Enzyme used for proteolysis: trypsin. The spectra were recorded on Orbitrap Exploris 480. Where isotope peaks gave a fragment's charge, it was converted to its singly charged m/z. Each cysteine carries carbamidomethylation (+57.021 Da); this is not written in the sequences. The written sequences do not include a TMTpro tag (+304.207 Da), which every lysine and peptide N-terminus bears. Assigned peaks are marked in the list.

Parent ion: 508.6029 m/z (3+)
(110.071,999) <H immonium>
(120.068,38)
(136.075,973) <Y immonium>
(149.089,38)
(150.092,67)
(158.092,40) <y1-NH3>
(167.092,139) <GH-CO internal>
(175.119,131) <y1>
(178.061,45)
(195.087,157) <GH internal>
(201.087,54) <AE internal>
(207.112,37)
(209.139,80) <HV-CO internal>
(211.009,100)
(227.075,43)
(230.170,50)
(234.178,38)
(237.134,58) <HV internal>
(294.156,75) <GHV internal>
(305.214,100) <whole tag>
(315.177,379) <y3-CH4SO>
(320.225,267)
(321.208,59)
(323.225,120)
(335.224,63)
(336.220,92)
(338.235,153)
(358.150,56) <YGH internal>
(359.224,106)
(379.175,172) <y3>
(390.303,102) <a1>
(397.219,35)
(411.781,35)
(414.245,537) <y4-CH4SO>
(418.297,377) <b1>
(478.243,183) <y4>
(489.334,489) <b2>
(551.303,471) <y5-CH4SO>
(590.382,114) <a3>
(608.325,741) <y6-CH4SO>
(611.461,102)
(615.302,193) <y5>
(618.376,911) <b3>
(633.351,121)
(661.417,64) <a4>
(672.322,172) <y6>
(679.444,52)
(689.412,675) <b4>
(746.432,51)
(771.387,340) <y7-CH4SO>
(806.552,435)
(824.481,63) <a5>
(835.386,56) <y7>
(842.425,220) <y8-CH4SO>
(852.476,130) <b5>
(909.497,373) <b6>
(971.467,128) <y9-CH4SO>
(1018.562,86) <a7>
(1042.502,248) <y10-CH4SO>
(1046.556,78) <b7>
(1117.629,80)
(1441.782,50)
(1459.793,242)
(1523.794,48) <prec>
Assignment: LAEAYGHVGM[Oxidation]R (0.99)
Mods: oxidation on M10
Monoisotopic mass: 1522.7887 Da
Error: -1.2 ppm
Explained intensity: 80%
Bonds covered: 9 of 10
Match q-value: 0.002
Precursor neutral mass: 1522.787 Da